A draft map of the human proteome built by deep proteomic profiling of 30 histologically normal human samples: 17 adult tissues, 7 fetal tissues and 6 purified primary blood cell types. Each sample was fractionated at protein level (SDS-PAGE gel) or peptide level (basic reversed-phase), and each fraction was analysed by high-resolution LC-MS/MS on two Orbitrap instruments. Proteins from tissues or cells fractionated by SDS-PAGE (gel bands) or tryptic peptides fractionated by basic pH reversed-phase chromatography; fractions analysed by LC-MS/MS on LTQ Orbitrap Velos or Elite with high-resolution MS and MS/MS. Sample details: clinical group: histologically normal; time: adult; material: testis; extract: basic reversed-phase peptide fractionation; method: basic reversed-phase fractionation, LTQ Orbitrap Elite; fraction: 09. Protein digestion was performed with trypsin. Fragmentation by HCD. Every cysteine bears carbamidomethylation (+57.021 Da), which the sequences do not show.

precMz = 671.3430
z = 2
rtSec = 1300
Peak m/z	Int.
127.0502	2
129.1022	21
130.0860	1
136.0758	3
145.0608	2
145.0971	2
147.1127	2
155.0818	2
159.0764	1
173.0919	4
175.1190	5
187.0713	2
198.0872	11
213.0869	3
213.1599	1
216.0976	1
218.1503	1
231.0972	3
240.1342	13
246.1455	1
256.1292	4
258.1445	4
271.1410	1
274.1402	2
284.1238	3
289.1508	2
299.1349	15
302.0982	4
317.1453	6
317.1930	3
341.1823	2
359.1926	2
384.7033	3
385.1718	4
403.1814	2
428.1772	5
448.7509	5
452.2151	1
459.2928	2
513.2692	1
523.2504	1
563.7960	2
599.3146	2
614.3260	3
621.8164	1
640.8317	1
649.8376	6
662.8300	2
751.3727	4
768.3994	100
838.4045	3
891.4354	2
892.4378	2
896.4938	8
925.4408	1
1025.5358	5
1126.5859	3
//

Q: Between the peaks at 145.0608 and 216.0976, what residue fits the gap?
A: The interval measures 71.0368 and matches alanine (A), residue mass 71.0371.

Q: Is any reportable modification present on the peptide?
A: Yes, the following: carbamylation on the N-terminus.

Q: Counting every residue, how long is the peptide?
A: It has 13 residues.

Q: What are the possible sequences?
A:
* (+43.01)-TATEKPGPAEAAR [99%]

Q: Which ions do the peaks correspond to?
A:
175.1190 → y1
317.1930 → y3
614.3260 → y6
768.3994 → y8
384.7033 → y8(2+)
896.4938 → y9
448.7509 → y9(2+)
1025.5358 → y10
513.2692 → y10(2+)
1126.5859 → y11
563.7960 → y11(2+)
599.3146 → y12(2+)
145.0608 → b1
216.0976 → b2
317.1453 → b3
751.3727 → y8-NH3
198.0872 → b2-H2O
299.1349 → b3-H2O
428.1772 → b4-H2O
289.1508 → a3
662.8300 → precursor-NH3(2+)
145.0971 → internal AT-CO
155.0818 → internal PG
173.0919 → internal AT
213.0869 → internal TE-H2O
231.0972 → internal TE
240.1342 → internal EK-H2O
258.1445 → internal EK
341.1823 → internal TEK-H2O
359.1926 → internal TEK
452.2151 → internal PGPAE
523.2504 → internal PGPAEA

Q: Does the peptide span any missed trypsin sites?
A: Zero.